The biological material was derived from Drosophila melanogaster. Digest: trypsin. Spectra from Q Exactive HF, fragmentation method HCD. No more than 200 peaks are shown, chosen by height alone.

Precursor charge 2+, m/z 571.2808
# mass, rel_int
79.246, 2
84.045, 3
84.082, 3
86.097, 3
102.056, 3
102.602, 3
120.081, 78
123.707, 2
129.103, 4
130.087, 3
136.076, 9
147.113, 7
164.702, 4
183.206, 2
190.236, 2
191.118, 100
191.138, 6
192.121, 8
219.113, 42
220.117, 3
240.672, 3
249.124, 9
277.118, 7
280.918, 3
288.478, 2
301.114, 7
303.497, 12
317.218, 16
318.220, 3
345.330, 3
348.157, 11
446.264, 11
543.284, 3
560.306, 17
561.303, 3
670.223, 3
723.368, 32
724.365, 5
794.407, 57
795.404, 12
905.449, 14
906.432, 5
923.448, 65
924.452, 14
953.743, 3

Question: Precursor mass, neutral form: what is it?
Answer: 1140.547 Da = 2 × (m/z − 1.00728).

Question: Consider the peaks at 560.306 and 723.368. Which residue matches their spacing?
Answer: The match is tyrosine (Y): gap 163.062, residue mass 163.063.

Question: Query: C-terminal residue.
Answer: The residue is lysine (K).

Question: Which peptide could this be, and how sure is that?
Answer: AFEAYNEGLK
Confidence in the match: very high
Other contenders: nothing close

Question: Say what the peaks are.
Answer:
ion	m/z
imm E-H2O	84.045
imm K-NH3	84.082
imm L/I	86.097
imm E	102.056
imm F	120.081
y1-H2O	129.103
y1-NH3	130.087
imm Y	136.076
y1	147.113
a2	191.118
a2 iso1	192.121
b2	219.113
b2 iso1	220.117
internal-FE-CO	249.124
internal-FE	277.118
internal-NEG	301.114
y3	317.218
y3 iso1	318.220
b3	348.157
y4	446.264
y5-NH3	543.284
y5	560.306
y6	723.368
y6 iso1	724.365
y7	794.407
y7 iso1	795.404
y8-H2O	905.449
y8-NH3	906.432
y8	923.448
y8 iso1	924.452

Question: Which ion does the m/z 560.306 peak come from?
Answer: Ion y5 is the peak at m/z 560.306: the last 5 residues (NEGLK), charge 1+.

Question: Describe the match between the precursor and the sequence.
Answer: Theoretical m/z 571.2798; mass error +1.7 ppm.

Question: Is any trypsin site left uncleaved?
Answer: Missed cleavages: none.

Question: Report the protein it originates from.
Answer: Stress-induced-phosphoprotein 1 (Stip1, Q9VPN5), residues 91 to 100.